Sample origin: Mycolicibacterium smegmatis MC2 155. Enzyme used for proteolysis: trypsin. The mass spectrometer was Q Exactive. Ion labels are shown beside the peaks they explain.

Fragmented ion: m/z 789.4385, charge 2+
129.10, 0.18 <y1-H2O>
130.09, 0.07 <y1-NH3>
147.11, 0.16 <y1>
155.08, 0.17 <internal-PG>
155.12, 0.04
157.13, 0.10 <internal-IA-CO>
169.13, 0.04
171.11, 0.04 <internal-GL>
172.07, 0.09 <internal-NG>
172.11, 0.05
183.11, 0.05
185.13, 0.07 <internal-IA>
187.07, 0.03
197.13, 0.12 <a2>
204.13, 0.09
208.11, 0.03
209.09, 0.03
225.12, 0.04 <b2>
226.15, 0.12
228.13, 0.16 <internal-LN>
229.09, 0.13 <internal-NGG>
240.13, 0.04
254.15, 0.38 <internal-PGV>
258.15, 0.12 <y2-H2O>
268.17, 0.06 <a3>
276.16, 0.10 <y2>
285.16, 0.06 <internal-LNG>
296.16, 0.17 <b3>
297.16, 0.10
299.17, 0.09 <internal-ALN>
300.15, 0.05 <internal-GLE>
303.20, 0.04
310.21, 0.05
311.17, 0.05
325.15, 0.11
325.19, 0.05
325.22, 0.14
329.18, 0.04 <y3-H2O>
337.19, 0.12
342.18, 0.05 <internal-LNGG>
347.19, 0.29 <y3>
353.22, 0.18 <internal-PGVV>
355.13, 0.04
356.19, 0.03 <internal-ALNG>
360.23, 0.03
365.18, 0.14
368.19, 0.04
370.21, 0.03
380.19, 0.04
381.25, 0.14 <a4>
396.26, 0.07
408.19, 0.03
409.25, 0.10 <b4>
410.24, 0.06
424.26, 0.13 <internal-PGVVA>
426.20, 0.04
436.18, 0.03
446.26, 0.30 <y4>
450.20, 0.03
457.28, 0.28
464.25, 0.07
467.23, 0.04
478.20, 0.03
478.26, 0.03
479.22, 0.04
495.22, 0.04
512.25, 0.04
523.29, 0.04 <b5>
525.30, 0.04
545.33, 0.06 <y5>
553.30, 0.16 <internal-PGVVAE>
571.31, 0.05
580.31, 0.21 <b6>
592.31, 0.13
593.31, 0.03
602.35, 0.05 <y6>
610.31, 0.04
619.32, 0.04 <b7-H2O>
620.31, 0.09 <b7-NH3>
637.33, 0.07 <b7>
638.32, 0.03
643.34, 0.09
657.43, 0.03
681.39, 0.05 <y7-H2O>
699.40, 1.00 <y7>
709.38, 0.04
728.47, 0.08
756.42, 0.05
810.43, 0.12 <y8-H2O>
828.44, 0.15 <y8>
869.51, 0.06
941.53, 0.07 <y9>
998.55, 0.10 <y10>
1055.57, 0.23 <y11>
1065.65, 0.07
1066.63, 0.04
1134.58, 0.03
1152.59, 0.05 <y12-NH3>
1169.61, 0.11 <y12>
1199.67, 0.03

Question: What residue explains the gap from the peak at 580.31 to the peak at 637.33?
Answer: Gap 57.02: glycine (G), residue mass 57.02.

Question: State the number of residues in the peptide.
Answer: Peptide length = 16 residues.

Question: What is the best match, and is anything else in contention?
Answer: (pyro)-QIALNGGLEPGVVAEK [90%]

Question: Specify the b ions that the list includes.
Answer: b2, b3, b4, b5, b6 and b7.

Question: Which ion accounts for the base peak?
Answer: The identity of the m/z 699.40 peak is y7: the last 7 residues (PGVVAEK), charge 1+.

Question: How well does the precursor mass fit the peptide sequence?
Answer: Using the theoretical m/z of 789.4303, one obtains an error of +10.4 ppm.